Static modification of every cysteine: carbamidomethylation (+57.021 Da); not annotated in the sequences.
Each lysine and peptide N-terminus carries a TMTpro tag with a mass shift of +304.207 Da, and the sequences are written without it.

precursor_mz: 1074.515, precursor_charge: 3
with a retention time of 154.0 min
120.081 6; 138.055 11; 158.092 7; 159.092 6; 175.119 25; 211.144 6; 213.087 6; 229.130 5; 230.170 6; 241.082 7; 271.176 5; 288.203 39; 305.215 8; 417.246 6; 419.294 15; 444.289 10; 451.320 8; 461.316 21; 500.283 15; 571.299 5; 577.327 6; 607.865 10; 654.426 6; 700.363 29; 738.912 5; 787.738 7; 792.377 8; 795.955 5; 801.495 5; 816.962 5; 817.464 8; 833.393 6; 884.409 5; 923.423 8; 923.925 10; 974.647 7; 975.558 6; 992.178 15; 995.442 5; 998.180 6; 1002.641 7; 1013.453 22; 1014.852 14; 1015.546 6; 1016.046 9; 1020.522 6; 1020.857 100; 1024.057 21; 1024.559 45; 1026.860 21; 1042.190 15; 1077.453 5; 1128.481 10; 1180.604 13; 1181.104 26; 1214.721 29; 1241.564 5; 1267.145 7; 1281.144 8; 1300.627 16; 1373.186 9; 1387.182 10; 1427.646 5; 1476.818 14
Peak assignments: 175.12 = y1+; 288.20 = y2+; 417.25 = y3+; 461.32 = b1+; 1002.64 = b6+; 1214.72 = b8+; 607.87 = b8++; 1476.82 = b10+; 738.91 = b10++; 816.96 = b11++; 1024.06 = b14++; 158.09 = y1-NH3+; 271.18 = y2-NH3+; 500.28 = y4-CH4SO+; 700.36 = y6-CH4SO+; 1077.45 = y9-H3PO4+; 654.43 = b3-NH3+; 801.50 = b4-NH3+; 1015.55 = b14-NH3++; 1180.60 = b17-H3PO4++; 974.65 = a6+; 571.30 = int DRWL; 120.08 = immonium F; 159.09 = immonium W; 305.22 = tag ion; 817.46 = b11++ isotope; 1016.05 = b14-NH3++ isotope; 1024.56 = b14++ isotope; 1181.10 = b17-H3PO4++ isotope
Top candidate: RPLFLAPDFDRWLDES(+79.97)DAEM(+15.99)ELR (0.90)
Chemical formula: C134[13C]7H215N34[15N]2O46PS
Cleavages seen: 9 of 22
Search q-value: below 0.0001
Observed mass: 3220.523 Da
Order not fixed by the main ion series: P2-A6, P7-D8, F9-D10, W12-D14, E15-M20

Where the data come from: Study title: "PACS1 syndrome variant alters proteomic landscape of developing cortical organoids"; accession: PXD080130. Taxonomy: Homo sapiens. Peptides were produced with trypsin as the protease. Acquisition: HCD on Orbitrap Fusion Lumos.